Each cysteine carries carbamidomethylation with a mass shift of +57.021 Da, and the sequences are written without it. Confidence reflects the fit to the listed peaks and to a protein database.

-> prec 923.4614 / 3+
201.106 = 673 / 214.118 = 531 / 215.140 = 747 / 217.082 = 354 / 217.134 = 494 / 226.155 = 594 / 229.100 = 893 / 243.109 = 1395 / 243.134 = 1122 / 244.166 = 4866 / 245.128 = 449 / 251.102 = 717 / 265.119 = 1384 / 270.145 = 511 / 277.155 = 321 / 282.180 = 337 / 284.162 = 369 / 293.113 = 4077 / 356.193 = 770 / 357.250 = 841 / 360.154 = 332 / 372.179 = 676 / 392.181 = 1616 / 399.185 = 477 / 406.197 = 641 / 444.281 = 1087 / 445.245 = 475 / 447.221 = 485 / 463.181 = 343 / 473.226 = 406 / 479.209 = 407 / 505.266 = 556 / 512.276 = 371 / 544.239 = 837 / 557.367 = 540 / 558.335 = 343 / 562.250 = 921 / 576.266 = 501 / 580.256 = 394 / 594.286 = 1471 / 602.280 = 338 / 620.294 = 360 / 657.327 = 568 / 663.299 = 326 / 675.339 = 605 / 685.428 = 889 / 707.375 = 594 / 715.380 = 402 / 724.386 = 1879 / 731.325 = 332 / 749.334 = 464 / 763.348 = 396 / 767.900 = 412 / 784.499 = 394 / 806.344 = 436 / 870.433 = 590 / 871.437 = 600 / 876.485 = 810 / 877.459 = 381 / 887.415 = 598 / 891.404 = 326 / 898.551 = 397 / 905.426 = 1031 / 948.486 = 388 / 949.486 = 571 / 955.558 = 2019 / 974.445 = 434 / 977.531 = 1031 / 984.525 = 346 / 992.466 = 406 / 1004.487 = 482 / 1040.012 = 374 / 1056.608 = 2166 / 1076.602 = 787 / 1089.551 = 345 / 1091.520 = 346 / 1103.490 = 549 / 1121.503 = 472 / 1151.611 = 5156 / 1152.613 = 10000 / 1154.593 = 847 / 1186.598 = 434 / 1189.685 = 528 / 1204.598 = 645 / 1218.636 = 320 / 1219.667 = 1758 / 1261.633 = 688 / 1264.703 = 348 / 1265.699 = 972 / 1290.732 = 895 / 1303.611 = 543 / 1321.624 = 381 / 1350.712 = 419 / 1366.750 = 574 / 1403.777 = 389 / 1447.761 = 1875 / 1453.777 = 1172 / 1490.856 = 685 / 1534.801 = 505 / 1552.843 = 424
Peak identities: no assignments
Match: no peptide assigned
Measured neutral mass: 2767.362 Da

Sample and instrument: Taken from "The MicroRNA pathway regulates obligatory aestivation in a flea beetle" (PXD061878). The sample derives from Psylliodes chrysocephalus. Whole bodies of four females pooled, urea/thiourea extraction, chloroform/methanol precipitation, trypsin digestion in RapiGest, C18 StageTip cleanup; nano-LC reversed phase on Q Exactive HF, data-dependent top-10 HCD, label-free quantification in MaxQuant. Conditions of this sample: material: whole body, adult females (pool of 4). Peptides were produced with trypsin as the protease. Fragmentation technique: HCD.